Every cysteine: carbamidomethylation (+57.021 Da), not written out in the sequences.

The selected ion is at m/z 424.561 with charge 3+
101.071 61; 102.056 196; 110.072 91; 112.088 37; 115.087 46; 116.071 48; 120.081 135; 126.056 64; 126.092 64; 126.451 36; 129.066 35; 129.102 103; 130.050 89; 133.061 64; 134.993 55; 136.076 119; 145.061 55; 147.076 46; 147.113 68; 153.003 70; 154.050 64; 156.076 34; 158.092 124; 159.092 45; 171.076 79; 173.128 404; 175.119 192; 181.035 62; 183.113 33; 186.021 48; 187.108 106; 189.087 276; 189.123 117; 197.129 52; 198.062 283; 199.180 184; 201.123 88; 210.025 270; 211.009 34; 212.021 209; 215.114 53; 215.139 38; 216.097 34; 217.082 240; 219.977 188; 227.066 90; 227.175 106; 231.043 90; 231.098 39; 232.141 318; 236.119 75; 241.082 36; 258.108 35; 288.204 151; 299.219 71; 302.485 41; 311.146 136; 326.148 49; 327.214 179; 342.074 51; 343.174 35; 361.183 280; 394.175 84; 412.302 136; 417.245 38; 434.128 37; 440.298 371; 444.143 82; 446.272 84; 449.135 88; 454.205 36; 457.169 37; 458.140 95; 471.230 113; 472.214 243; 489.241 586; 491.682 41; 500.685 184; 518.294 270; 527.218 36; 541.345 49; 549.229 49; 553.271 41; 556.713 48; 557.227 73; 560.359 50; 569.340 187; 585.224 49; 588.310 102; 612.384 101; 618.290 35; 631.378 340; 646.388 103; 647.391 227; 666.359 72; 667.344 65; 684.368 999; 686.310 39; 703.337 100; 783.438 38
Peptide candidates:
  RGLLEDVQEGR (secure, 99%)
Modifications: none
Molecular formula: C52H90N18O19
Calculated mass: 1270.6630 Da
Intensity explained: 40%
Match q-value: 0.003
Peak annotations: 175.119 = y_1, 232.141 = y_2, 361.183 = y_3, 489.241 = y_4, 588.310 = y_5, 703.337 = y_6, 327.214 = b_3, 440.298 = b_4, 569.340 = b_5, 684.368 = b_6, 783.438 = b_7, 158.092 = y_1-NH3, 215.114 = y_2-NH3, 343.174 = y_3-H2O, 471.230 = y_4-H2O, 472.214 = y_4-NH3, 236.119 = y_4-H2O++, 686.310 = y_6-NH3, 666.359 = b_6-H2O, 667.344 = b_6-NH3, 299.219 = a_3, 412.302 = a_4, 541.345 = a_5, 101.071 = imm. Q, 102.056 = imm. E, 112.088 = imm. R-NH3

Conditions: Species of origin: Homo sapiens. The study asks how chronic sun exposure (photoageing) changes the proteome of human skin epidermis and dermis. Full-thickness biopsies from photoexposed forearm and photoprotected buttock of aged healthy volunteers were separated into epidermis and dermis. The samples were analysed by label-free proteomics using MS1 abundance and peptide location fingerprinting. Sample details: material: skin epidermis. enzyme=trypsin. These are HCD spectra acquired on Q Exactive.